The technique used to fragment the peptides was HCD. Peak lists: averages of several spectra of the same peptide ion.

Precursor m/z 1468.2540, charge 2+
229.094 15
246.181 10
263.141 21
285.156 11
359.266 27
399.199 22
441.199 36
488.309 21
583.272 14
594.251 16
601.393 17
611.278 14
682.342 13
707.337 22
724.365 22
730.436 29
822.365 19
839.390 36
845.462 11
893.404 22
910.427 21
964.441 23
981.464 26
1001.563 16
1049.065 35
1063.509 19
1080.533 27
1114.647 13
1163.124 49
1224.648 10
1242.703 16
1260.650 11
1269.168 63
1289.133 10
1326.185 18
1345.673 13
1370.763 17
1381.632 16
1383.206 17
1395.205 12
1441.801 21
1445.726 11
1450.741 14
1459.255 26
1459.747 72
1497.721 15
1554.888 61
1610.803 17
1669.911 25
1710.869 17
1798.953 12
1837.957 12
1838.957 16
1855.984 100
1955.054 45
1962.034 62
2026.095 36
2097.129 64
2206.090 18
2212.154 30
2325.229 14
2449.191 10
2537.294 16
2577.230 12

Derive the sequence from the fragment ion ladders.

The precursor has m/z 1468.2540 and charge 2+, which gives a neutral mass of 2934.493 Da.

y ions: C-terminus first, starting mass water plus a proton (19.018):
y2 246.181: +227.163 = a gap that may be K + V (this step gives no order)
y3 359.266: +113.085 = L/I
y4 488.309: +129.043 = E
y5 601.393: +113.084 = L/I
y6 730.436: +129.043 = E
y7 845.462: +115.026 = D
y8 1001.563: +156.101 = R
y9 1114.647: +113.084 = L/I
y10 1242.703: +128.056 = Q
y11 1370.763: +128.060 = Q
y12 1441.801: +71.038 = A
y13 1554.888: +113.087 = L/I
y14 1669.911: +115.023 = D
y15 1798.953: +129.042 = E
y16 1855.984: +57.031 = G
y17 1955.054: +99.070 = V
y18 2026.095: +71.041 = A
y19 2097.129: +71.034 = A
y20 2212.154: +115.025 = D
y21 2325.229: +113.075 = L/I
y23 2537.294: +212.065 = a gap that may be D + P (this step gives no order)
Gap from the last y ion to MH+: 398.21 = residues not identified by this step

b ladder from the N-terminus, baseline proton = 1.007:
b? 285.156: +284.149 = a gap that may be Q + R (this step gives no order)
b? 399.199: +114.043 = N
b? 611.278: +212.079 = a gap that may be D + P (this step gives no order)
b? 724.365: +113.087 = L/I
b? 839.390: +115.025 = D
b? 910.427: +71.037 = A
b? 981.464: +71.037 = A
b? 1080.533: +99.069 = V
b? 1381.632: +301.099 = a gap that may be D + W (this step gives no order)
b? 2206.090: +824.458 = residues not identified by this step

These singly charged ions give only part of the sequence: <284.149>N<212.079>LDAAVGEDLAQQLRDELEL<227.163>. Each L may be isoleucine.

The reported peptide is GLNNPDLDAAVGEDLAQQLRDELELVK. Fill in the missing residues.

284.149 = GLN (calculated 284.148)
212.079 = PD (calculated 212.080)
227.163 = VK (calculated 227.163)
Total: 2934.493 Da calculated, 2934.493 Da from the precursor.

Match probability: 0.99
Explained peaks:
229.094 internal-NN
246.181 y2
285.156 b3
359.266 y3
399.199 b4
441.199 internal-PDLD
488.309 y4
583.272 internal-PDLDAA
594.251 b6-NH3
601.393 y5
611.278 b6
707.337 b7-NH3
724.365 b7
730.436 y6
822.365 b8-NH3
839.390 b8
845.462 y7
893.404 b9-NH3
910.427 b9
964.441 b10-NH3
981.464 b10
1001.563 y8
1049.065 y19²⁺
1063.509 b11-NH3
1080.533 b11
1114.647 y9
1163.124 y21²⁺
1242.703 y10
1260.650 y23-NH3²⁺
1269.168 y23²⁺
1289.133 b24²⁺
1326.185 y24²⁺
1345.673 b25²⁺
1370.763 y11
1381.632 b14
1383.206 y25²⁺
1395.205 b26²⁺
1441.801 y12
1459.255 precursor-H2O²⁺
1459.747 precursor-NH3²⁺
1554.888 y13
1669.911 y14
1798.953 y15
1837.957 y16-H2O
1838.957 y16-NH3
1855.984 y16
1955.054 y17
2026.095 y18
2097.129 y19
2206.090 b21
2212.154 y20
2325.229 y21
2537.294 y23
2577.230 b24